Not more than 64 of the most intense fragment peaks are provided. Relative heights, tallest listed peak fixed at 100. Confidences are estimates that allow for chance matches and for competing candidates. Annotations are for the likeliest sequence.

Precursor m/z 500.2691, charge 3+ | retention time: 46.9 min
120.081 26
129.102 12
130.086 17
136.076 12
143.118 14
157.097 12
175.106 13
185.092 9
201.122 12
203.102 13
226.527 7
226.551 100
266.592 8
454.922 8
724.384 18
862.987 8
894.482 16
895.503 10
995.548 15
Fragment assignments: 724.38 y5; 894.48 y7; 995.55 y8; 203.10 b2; 129.10 y1-H2O; 130.09 y1-NH3; 185.09 b2-H2O; 175.11 a2; 120.08 imm(F)
Ranked matches:
* TTTTVTGIE(me)MFRK - less likely, 25%
* TTTTVTGIEMFR(me)K - less likely, 15%
* something unlisted - about even, 60%

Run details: Proteins recovered from the wall material of a royal tomb were analysed by metaproteomics, without prior assumptions, to identify proteins and their taxonomic origins and so reconstruct the materials used in consecration rituals. One wall sample was prepared with short or long SDS-PAGE migration, with or without cysteine-modifying reagents. Sample conditions: material: tomb wall material. The proteins were cleaved with trypsin. The instrument in this experiment was Orbitrap Exploris 480; ions were fragmented by HCD.